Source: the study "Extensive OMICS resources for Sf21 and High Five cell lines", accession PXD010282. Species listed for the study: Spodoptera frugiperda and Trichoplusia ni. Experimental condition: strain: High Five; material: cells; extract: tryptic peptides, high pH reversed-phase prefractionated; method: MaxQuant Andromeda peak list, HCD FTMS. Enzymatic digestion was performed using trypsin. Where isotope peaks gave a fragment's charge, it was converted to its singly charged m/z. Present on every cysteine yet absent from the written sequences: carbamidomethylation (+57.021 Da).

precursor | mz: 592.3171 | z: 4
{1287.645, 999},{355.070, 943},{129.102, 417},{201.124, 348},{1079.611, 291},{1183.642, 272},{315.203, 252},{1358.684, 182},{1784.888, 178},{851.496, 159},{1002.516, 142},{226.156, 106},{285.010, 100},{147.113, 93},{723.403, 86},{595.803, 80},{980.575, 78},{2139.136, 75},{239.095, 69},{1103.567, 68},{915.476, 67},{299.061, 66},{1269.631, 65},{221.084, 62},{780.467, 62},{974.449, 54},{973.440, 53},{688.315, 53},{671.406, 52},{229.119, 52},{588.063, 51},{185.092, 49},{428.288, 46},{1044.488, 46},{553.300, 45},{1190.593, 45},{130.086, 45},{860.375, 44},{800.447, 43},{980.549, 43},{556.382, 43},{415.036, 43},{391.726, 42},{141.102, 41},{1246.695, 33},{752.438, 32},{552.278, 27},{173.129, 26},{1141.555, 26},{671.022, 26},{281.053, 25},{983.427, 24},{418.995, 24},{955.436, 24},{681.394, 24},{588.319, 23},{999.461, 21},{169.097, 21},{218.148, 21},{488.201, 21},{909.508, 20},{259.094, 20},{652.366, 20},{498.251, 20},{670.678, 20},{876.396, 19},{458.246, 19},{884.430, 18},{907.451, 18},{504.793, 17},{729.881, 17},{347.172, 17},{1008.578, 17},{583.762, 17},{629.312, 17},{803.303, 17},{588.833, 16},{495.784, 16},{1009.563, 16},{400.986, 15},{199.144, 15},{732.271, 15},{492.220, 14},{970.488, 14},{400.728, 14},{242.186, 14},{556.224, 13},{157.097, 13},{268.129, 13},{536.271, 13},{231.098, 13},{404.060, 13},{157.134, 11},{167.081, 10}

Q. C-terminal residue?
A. Lysine (K)

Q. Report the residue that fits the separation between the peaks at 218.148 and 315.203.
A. The interval measures 97.055 and matches proline (P), residue mass 97.053.

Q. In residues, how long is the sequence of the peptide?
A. Peptide length = 22 residues.

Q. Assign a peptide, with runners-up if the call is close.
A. DIKPKPTEVAPSTSDEDKLPAK (prob. 99%)

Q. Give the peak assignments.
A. 129.10 (y1-H2O), 130.09 (y1-NH3), 141.10 (internal AP-CO), 147.11 (y1), 157.10 (internal PS-CO), 167.08 (internal PS-H2O), 169.10 (internal AP), 185.09 (internal PS), 201.12 (a2), 218.15 (y2), 226.16 (internal KP), 229.12 (b2), 231.10 (internal TE), 242.19 (internal IK), 315.20 (y3), 391.73 (y7-H2O(2+)), 400.73 (y7(2+)), 428.29 (y4), 458.25 (y8(2+)), 488.20 (internal DEDK), 495.78 (b9-H2O(2+)), 504.79 (b9(2+)), 552.28 (y10(2+)), 553.30 (internal PKPTE), 556.38 (y5), 588.06 (precursor-NH3(4+)), 588.32 (precursor-NH3(4+) isotope), 588.83 (b11(2+)), 595.80 (y11(2+)), 652.37 (internal PKPTEV), 670.68 (y19(3+)), 671.41 (y6), 780.47 (b7), 800.45 (y7), 884.43 (y17-NH3(2+)), 909.51 (b8), 915.48 (y8), 980.58 (a9), 1002.52 (y9), 1008.58 (b9), 1079.61 (b10), 1103.57 (y10), 1190.59 (y11), 1269.63 (y12-H2O), 1287.65 (y12), 1358.68 (y13), 1784.89 (y17)

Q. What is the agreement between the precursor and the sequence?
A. m/z (calc) = 592.3167; error = +0.7 ppm.

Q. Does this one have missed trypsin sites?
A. Cleavage did not occur after K18; the total is 1.